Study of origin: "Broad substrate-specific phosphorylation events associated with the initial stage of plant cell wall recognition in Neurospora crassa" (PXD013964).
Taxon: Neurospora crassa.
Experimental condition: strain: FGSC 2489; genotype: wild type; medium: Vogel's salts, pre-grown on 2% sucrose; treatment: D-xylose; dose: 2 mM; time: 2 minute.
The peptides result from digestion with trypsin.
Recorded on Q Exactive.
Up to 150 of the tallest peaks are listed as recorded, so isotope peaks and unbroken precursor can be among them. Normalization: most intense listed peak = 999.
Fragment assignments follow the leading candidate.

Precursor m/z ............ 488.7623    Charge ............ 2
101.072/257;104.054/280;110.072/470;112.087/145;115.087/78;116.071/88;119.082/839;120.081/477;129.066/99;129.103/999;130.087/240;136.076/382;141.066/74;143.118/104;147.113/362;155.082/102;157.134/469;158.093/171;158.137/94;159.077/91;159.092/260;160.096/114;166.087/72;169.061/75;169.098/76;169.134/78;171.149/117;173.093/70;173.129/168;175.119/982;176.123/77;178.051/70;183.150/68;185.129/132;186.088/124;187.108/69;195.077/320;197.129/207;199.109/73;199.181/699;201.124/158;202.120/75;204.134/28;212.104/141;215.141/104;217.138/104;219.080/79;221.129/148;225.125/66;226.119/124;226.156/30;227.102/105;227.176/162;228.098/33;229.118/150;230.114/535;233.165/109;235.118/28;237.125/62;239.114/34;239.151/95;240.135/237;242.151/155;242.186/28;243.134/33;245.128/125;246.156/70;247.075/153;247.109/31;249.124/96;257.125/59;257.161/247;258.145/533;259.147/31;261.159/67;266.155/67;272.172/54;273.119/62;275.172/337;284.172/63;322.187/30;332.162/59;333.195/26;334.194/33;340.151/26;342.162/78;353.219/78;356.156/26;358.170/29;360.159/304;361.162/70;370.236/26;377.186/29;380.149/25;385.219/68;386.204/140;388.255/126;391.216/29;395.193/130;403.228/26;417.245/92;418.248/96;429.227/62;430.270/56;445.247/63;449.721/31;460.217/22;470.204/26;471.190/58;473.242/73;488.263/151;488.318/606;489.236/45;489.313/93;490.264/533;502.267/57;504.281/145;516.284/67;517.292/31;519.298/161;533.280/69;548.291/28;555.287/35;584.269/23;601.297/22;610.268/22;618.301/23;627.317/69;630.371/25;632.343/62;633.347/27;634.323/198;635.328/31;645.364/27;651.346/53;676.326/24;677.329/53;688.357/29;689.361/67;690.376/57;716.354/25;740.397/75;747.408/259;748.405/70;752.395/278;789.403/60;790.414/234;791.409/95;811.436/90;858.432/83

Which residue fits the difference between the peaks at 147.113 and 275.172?
The gap equals 128.059 and corresponds to glutamine (Q), which has a residue mass of 128.059.

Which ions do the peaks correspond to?
147.113 (y1 +K), 275.172 (y2 +Q), 388.255 (y3 +L), 519.298 (y4 +M), 634.323 (y5 +D), 747.408 (y6 +L), 230.114 (b2 +TQ), 129.103 (y1-H2O), 130.087 (y1-NH3), 257.161 (y2-H2O), 258.145 (y2-NH3), 502.267 (y4-NH3), 858.432 (y7-NH3), 429.227 (y7-H2O(2+)), 212.104 (b2-H2O), 202.120 (a2), 101.072 (immonium Q), 104.054 (immonium M), 259.147 (y2-NH3+i), 635.328 (y5+i), 748.405 (y6+i)

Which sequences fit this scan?
TQLDMLQK
Reliability: 0.99

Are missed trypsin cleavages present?
Missed cleavages: none.

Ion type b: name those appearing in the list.
b2.